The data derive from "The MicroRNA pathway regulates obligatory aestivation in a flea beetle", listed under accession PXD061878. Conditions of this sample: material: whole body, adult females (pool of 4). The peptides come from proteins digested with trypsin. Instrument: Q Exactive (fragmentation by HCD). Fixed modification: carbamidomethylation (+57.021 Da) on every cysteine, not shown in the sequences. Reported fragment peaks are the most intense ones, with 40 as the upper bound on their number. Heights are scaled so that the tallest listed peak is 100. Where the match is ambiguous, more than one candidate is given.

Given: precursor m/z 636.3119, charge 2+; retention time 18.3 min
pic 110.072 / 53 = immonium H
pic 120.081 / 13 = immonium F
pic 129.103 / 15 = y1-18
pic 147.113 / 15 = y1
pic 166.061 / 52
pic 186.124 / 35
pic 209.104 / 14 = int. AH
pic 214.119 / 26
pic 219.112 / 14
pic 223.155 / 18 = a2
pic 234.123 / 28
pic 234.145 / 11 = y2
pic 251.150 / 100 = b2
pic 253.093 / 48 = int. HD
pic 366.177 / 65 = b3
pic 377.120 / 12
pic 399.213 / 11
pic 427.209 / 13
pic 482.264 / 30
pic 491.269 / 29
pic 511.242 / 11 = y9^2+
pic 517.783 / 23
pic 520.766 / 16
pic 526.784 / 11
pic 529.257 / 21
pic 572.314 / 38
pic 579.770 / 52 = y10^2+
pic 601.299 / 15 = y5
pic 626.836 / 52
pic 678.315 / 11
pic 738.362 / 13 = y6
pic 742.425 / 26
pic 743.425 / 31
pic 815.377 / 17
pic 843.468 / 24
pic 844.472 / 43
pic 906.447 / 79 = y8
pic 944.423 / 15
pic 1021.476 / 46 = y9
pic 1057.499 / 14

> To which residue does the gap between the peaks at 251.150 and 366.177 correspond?
Observed 115.027, residue mass 115.027, matched to aspartate (D).

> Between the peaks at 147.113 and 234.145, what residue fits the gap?
The residue mass of serine (S) is 87.032, which matches the gap of 87.032.

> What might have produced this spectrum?
IHDPAHGYFSK, 99%